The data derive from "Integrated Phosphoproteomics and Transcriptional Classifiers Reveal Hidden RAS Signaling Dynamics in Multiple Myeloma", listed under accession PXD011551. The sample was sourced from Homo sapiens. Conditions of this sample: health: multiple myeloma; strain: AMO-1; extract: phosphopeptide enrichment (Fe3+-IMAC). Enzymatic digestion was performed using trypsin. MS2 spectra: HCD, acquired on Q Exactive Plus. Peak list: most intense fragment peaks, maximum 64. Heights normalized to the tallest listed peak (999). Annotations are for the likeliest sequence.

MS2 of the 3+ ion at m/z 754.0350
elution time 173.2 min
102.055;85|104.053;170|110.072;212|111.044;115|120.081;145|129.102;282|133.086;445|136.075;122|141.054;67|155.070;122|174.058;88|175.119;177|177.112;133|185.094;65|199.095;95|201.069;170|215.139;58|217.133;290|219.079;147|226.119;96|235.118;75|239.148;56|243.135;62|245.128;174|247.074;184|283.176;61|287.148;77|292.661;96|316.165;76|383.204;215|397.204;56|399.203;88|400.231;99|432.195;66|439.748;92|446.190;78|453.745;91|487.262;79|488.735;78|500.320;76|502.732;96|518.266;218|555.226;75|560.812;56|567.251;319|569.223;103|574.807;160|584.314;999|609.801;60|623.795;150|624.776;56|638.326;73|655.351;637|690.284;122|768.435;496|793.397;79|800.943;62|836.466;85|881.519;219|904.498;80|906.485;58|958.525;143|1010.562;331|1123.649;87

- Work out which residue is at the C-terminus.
  Arginine, written R.

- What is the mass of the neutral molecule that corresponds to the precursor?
  Result 2259.083 Da; calc: (m/z − 1.00728) × 3.

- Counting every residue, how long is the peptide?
  The peptide has 19 residues.

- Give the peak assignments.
  imm E: 102.055
imm M: 104.053
imm H: 110.072
imm F: 120.081
y1: 175.119
int PS: 185.094
int IE-CO: 215.139
int PF-CO: 217.133
a2: 219.079
int PQ: 226.119
int IE: 243.135
int PF: 245.128
b2: 247.074
y5++: 292.661
int PFA: 316.165
y3-NH3: 383.204
y3: 400.231
y4: 487.262
b9++: 569.223
y5: 584.314
y6-NH3: 638.326
y6: 655.351
b11++: 690.284
y7: 768.435
y14-H3PO4++: 800.943
y15-H3PO4++: 836.466
y8: 881.519
y17-H3PO4++: 958.525
y9: 1010.562
y10: 1123.649

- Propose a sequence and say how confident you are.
    MDPFAT[Phospho]KEHIEIIAPSPQR (confidence 99%)

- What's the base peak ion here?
  The peak at m/z 584.314 is assigned to y5, which represents the last 5 residues (PSPQR), charge 1+.